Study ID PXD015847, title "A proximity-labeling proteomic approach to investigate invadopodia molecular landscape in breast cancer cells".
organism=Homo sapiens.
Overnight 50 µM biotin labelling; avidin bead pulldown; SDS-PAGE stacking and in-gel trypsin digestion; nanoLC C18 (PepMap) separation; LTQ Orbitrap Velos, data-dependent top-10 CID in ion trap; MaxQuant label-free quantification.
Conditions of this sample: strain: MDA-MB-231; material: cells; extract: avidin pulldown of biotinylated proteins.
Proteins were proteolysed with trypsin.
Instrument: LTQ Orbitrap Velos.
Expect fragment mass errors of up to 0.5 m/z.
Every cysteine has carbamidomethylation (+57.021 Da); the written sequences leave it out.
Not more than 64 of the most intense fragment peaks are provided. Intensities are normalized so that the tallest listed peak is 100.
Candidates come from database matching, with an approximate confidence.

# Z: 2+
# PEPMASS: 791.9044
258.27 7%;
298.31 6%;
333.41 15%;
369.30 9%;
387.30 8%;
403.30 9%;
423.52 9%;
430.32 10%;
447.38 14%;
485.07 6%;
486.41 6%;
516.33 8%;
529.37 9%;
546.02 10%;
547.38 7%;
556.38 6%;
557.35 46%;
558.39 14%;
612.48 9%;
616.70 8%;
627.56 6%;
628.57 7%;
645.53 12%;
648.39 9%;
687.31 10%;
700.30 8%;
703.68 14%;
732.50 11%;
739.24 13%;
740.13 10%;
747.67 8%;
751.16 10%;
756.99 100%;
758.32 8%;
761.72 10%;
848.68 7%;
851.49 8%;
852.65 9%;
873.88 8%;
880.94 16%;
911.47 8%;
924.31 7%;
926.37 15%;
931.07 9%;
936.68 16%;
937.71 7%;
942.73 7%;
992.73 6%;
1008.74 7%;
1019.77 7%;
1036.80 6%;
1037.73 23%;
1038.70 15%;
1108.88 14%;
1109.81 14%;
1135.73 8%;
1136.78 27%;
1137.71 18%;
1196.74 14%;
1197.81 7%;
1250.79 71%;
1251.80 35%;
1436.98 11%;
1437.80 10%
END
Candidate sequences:
  RTQ(+0.98)PTFGFTVNWK, probability 98%
Modifications: deamidation on Q3 | Chemical formula: C74H107N19O20 | Monoisotopic mass: 1581.7940 Da | Error: +0.2 ppm | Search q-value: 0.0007 | Organism: Gallus gallus | Residues the ladder does not order: R1-T2, P4-F6, G7-F8
Matched peaks: 258.27 b2, 333.41 y2, 369.30 b3-H2O, 387.30 b3, 430.32 y3-NH3, 447.38 y3, 529.37 y4-NH3, 732.50 b6, 851.49 y7, 936.68 b8, 937.71 b8 M+1, 1019.77 b9-H2O, 1037.73 b9, 1038.70 b9 M+1, 1136.78 b10, 1137.71 b10 M+1, 1196.74 y10, 1197.81 y10 M+1, 1250.79 b11, 1251.80 b11 M+1, 1436.98 b12, 1437.80 b12 M+1